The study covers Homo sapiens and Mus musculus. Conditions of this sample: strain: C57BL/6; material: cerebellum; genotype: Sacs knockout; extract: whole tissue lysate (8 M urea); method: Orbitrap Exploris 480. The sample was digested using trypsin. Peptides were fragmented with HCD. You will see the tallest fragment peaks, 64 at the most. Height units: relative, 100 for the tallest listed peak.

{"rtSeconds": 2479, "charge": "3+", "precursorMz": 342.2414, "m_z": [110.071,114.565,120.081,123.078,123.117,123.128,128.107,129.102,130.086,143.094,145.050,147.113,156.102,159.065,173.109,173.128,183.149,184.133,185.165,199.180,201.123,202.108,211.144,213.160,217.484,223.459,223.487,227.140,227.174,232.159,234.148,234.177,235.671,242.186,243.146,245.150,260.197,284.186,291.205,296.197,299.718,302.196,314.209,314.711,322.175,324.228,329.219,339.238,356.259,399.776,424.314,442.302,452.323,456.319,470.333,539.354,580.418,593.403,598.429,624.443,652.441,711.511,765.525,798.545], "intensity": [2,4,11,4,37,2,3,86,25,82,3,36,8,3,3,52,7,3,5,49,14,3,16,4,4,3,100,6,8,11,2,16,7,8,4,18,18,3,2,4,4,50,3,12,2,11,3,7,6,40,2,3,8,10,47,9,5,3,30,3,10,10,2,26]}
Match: IISLKPIIK
ID confidence: secure
Also possible: none
Modifications: none; Chemical formula: C50H93N11O11; Calculated monoisotopic mass: 1023.7056 Da; Protein match: Cytoskeleton-associated protein 5 (Ckap5, A2AGT5); Residues: 159-167; Precursor neutral mass: 1023.702 Da
Fragment matches: y1-H2O 129.102 | y1-NH3 130.086 | y1 147.113 | a2 199.180 | b2 227.174 | y4++ 235.671 | y2-H2O 242.186 | y2 260.197 | y5-NH3++ 291.205 | b3-H2O 296.197 | y5++ 299.718 | b3 314.209 | int. PII 324.228 | int. SLK 329.219 | int. LKP 339.238 | y6++ 356.259 | y7++ 399.776 | int. ISLK 442.302 | y4-H2O 452.323 | y8++ 456.319 | y4 470.333 | y5 598.429 | a6 624.443 | b6 652.441 | y6 711.511 | b7 765.525 | y7 798.545